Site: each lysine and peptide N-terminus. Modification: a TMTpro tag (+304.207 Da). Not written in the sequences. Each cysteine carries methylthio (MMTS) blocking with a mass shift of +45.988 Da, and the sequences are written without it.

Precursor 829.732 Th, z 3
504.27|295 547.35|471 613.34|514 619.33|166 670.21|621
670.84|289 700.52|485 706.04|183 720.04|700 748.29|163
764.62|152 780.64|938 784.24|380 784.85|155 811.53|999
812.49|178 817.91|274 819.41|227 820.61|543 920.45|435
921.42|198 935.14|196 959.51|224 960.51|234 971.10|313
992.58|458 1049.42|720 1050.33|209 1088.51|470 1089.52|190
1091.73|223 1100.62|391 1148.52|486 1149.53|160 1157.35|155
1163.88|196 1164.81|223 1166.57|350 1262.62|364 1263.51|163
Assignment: LEPAN[Deamidated]EEHNVETAEDSEIR
Confidence: probable, 85%
PTMs: deamidation on N5
Monoisotopic mass: 2486.1733 Da
Backbone bonds with an ion: 13 of 18
Organism: Homo sapiens
Annotation: y9 at 1049.42, b10^2+ at 720.04, b9^2+ at 670.21, b8^2+ at 613.34, y10 at 1148.52, y12^2+ at 700.52, b2 at 547.35, b7 at 1088.51, b15^2+ at 992.58, y8 at 920.45, b17^2+ at 1100.62, b11^2+ at 784.24, y11 at 1262.62, y17^2+ at 971.10, y4 at 504.27, y7 at 819.41, b6 at 959.51, b17-18^2+ at 1091.73, y9 isotope at 1050.33, y8 isotope at 921.42, b14^2+ at 935.14, b7 isotope at 1089.52, y5 at 619.33, y11 isotope at 1263.51, y6 at 748.29, y10 isotope at 1149.53, b18^2+ at 1157.35

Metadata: Organism of origin: Homo sapiens. Conditions of this sample: strain: neuroblastoma cell line expressing inducible ALK-BirA*; material: cells; extract: streptavidin pull-down of biotinylated proteins. Digestion: trypsin. For these measurements the instrument was Orbitrap Fusion Lumos and fragmentation was done by CID. Expect fragment mass errors of up to 0.5 m/z.